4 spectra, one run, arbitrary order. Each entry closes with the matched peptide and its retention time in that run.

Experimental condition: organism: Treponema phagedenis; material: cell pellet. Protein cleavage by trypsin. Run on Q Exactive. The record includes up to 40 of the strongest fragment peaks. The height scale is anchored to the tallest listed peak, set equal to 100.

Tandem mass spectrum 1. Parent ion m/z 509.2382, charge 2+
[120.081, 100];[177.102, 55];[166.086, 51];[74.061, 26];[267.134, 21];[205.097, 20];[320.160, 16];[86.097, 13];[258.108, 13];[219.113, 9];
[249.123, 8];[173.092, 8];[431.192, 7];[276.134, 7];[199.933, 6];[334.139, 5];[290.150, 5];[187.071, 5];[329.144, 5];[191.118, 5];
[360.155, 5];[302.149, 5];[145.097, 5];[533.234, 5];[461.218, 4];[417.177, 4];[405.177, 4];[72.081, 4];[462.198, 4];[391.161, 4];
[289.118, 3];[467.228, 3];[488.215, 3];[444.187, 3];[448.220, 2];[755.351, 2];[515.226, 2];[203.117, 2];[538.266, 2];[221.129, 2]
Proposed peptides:
1) GFADAAFATF, 99%
Peak identities:
[120.081, 100] (F immonium);[177.102, 55] (a2);[166.086, 51] (y1);[74.061, 26] (T immonium);[267.134, 21] (y2);[205.097, 20] (b2);[320.160, 16] (y3-H2O);[86.097, 13] (none);[258.108, 13] (internal ADA);[219.113, 9] (internal FA);
[249.123, 8] (y2-H2O);[173.092, 8] (internal AT);[431.192, 7] (none);[276.134, 7] (b3);[199.933, 6] (none);[334.139, 5] (internal FAD);[290.150, 5] (internal AAF);[187.071, 5] (internal AD);[329.144, 5] (internal ADAA);[191.118, 5] (internal FA-CO);
[360.155, 5] (none);[302.149, 5] (none);[145.097, 5] (internal AT-CO);[533.234, 5] (b6);[461.218, 4] (none);[417.177, 4] (none);[405.177, 4] (internal FADA);[72.081, 4] (none);[462.198, 4] (b5);[391.161, 4] (b4);
[289.118, 3] (none);[467.228, 3] (y4-H2O);[488.215, 3] (none);[444.187, 3] (b5-H2O);[448.220, 2] (none);[755.351, 2] (none);[515.226, 2] (b6-H2O);[203.117, 2] (none);[538.266, 2] (y5-H2O);[221.129, 2] (none)
RT: 75.7 min

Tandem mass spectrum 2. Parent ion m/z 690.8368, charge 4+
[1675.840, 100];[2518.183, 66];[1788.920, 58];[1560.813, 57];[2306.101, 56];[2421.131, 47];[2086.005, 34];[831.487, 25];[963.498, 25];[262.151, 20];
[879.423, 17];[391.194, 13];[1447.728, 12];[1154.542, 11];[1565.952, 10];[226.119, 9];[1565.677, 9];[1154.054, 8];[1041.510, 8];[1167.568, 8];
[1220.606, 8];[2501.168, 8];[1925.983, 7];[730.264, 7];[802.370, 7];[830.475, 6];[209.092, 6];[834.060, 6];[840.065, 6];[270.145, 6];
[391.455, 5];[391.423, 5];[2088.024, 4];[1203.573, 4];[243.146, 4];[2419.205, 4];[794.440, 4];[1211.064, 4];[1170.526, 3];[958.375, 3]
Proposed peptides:
1) KNPN(+0.98)GYC(+57.02)HIDLNLANRPLYDESR, 95%
Peak identities:
[1675.840, 100] (y14);[2518.183, 66] (y21);[1788.920, 58] (y15);[1560.813, 57] (y13);[2306.101, 56] (y19);[2421.131, 47] (y20);[2086.005, 34] (y17);[831.487, 25] (none);[963.498, 25] (y16++);[262.151, 20] (y2);
[879.423, 17] (y7);[391.194, 13] (y3);[1447.728, 12] (y12);[1154.542, 11] (none);[1565.952, 10] (none);[226.119, 9] (b2-NH3);[1565.677, 9] (none);[1154.054, 8] (none);[1041.510, 8] (none);[1167.568, 8] (none);
[1220.606, 8] (y10);[2501.168, 8] (y21-NH3);[1925.983, 7] (y16);[730.264, 7] (internal PN(+0.98)GYC(+57.02)H);[802.370, 7] (none);[830.475, 6] (none);[209.092, 6] (none);[834.060, 6] (none);[840.065, 6] (y21+++);[270.145, 6] (none);
[391.455, 5] (none);[391.423, 5] (none);[2088.024, 4] (none);[1203.573, 4] (y10-NH3);[243.146, 4] (b2);[2419.205, 4] (none);[794.440, 4] (none);[1211.064, 4] (y20++);[1170.526, 3] (none);[958.375, 3] (none)
RT: 46.7 min

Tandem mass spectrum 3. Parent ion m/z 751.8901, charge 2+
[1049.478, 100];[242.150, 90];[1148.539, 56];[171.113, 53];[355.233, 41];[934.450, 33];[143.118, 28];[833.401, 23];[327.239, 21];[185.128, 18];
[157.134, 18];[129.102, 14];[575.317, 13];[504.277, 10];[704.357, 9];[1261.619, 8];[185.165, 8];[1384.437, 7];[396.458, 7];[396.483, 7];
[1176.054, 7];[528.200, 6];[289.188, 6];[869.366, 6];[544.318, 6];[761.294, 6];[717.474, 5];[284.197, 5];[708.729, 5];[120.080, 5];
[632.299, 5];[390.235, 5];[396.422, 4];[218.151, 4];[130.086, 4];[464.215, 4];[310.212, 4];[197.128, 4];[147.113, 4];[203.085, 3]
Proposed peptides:
1) AVALVDTEEANTAAK, 99%
Peak identities:
[1049.478, 100] (y10);[242.150, 90] (b3);[1148.539, 56] (y11);[171.113, 53] (b2);[355.233, 41] (b4);[934.450, 33] (y9);[143.118, 28] (a2);[833.401, 23] (y8);[327.239, 21] (a4);[185.128, 18] (internal AL);
[157.134, 18] (internal AL-CO);[129.102, 14] (y1-H2O);[575.317, 13] (y6);[504.277, 10] (y5);[704.357, 9] (y7);[1261.619, 8] (y12);[185.165, 8] (none);[1384.437, 7] (none);[396.458, 7] (none);[396.483, 7] (none);
[1176.054, 7] (none);[528.200, 6] (none);[289.188, 6] (y3);[869.366, 6] (none);[544.318, 6] (none);[761.294, 6] (none);[717.474, 5] (none);[284.197, 5] (internal VAL);[708.729, 5] (none);[120.080, 5] (none);
[632.299, 5] (none);[390.235, 5] (y4);[396.422, 4] (none);[218.151, 4] (y2);[130.086, 4] (y1-NH3);[464.215, 4] (none);[310.212, 4] (none);[197.128, 4] (none);[147.113, 4] (y1);[203.085, 3] (none)
RT: 37.0 min

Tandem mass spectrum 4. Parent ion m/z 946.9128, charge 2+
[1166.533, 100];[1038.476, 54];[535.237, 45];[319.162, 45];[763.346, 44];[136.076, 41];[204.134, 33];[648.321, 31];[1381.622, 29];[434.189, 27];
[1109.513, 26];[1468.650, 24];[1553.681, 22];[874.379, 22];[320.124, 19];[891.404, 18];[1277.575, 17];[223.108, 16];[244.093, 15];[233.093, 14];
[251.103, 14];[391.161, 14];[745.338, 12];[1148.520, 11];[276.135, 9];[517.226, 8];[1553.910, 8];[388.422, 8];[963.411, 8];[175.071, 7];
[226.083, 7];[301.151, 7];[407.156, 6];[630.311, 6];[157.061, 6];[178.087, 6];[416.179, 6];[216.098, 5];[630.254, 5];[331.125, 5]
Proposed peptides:
1) YSSSSSQGAFQDLTDN(+0.98)GK, 99%
Peak identities:
[1166.533, 100] (y11);[1038.476, 54] (y9);[535.237, 45] (y5);[319.162, 45] (y3);[763.346, 44] (y7);[136.076, 41] (Y immonium);[204.134, 33] (y2);[648.321, 31] (y6);[1381.622, 29] (y13);[434.189, 27] (y4);
[1109.513, 26] (y10);[1468.650, 24] (y14);[1553.681, 22] (none);[874.379, 22] (y8-NH3);[320.124, 19] (b3-H2O);[891.404, 18] (y8);[1277.575, 17] (y12-NH3);[223.108, 16] (a2);[244.093, 15] (internal QD);[233.093, 14] (b2-H2O);
[251.103, 14] (b2);[391.161, 14] (internal FQD);[745.338, 12] (y7-H2O);[1148.520, 11] (y11-H2O);[276.135, 9] (internal FQ);[517.226, 8] (y5-H2O);[1553.910, 8] (none);[388.422, 8] (none);[963.411, 8] (none);[175.071, 7] (internal SS);
[226.083, 7] (none);[301.151, 7] (y3-H2O);[407.156, 6] (b4-H2O);[630.311, 6] (y6-H2O);[157.061, 6] (internal SS-H2O);[178.087, 6] (none);[416.179, 6] (y4-H2O);[216.098, 5] (internal SQ);[630.254, 5] (none);[331.125, 5] (none)
RT: 43.2 min